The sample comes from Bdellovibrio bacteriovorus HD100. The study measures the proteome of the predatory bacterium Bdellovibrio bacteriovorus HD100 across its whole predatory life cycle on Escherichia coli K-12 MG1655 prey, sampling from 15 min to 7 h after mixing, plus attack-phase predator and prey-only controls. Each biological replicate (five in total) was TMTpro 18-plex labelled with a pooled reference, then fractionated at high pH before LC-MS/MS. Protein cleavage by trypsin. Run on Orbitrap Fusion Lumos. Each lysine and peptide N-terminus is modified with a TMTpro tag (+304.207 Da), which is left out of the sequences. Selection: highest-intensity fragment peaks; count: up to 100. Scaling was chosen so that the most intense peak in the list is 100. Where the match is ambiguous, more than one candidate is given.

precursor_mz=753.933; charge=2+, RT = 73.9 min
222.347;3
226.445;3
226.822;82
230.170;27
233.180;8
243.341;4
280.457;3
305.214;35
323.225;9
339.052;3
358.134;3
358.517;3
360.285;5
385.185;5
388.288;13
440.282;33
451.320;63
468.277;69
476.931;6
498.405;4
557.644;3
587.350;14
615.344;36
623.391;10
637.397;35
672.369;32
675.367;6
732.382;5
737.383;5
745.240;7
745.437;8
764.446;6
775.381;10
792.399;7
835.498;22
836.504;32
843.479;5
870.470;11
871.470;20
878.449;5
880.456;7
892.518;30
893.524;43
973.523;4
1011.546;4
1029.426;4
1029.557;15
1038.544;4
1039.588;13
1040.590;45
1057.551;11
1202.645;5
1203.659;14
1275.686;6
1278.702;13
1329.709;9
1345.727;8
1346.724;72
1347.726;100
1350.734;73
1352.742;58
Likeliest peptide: YFGPTWK (0.95)
Mods: only the fixed ones
Formula: C62[13C]14H109N11[15N]4O16
Bonds covered: 5 of 6
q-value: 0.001
From protein: Uncharacterized protein (Bd0560, Q6MQB6)
Residues: 318-324
Species: Bdellovibrio bacteriovorus
Peaks accounted for: y1 = 451.320, y2 = 637.397, y4 = 835.498, y5 = 892.518, y6 = 1039.588, b1 = 468.277, b2 = 615.344, b3 = 672.369, b5 = 870.470, b6-H2O = 1038.544, a1 = 440.282, a2 = 587.350, int PTW = 385.185, intact tag = 305.214